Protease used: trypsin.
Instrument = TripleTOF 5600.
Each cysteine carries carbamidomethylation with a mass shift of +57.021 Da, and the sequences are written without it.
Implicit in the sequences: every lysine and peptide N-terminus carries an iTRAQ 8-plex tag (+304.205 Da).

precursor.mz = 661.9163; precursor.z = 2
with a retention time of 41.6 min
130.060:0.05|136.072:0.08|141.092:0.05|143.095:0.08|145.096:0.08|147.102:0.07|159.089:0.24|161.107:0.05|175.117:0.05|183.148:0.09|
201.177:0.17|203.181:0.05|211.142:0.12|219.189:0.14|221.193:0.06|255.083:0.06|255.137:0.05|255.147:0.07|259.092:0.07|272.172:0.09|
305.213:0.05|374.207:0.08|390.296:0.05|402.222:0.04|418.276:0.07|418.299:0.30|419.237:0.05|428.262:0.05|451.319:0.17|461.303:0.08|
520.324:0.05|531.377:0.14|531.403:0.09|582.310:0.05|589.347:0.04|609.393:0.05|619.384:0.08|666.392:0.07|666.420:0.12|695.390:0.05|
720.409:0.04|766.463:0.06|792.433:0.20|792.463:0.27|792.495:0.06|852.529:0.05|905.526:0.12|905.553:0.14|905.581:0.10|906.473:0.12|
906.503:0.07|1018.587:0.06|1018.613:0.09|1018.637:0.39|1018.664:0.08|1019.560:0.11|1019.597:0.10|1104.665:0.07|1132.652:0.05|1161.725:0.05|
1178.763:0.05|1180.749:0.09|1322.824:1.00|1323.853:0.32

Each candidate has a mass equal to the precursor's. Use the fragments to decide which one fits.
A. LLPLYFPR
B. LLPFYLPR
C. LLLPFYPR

Best fit: A

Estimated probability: 0.99
Identified fragments: 175.117: y(1)+; 255.147: y(2)-NH3+; 272.172: y(2)+; 305.213: whole tag; 390.296: a(1)+; 418.299: b(1)+; 419.237: y(3)+; 531.377: b(2)+; 582.310: y(4)+; 695.390: y(5)+; 792.433: y(6)+; 905.526: y(7)+; 1322.824: prec+